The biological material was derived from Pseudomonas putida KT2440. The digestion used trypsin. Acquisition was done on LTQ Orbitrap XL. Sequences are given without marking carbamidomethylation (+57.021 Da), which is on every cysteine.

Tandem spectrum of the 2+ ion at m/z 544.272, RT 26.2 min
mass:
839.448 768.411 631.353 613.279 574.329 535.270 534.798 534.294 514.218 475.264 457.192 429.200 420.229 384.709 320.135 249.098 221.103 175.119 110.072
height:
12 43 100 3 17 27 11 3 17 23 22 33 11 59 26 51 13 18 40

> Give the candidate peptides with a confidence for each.
(-17.03)-QHAHGVTQAR [99%]

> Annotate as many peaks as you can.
[(110.07, "imm H"), (175.12, "y1"), (221.10, "a2"), (249.10, "b2"), (320.14, "b3"), (384.71, "y7++"), (420.23, "y8++"), (429.20, "a4"), (457.19, "b4"), (475.26, "y4"), (514.22, "b5"), (535.27, "parent-H2O++"), (574.33, "y5"), (613.28, "b6"), (631.35, "y6"), (768.41, "y7"), (839.45, "y8")]

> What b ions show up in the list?
b2, b3, b4, b5 and b6.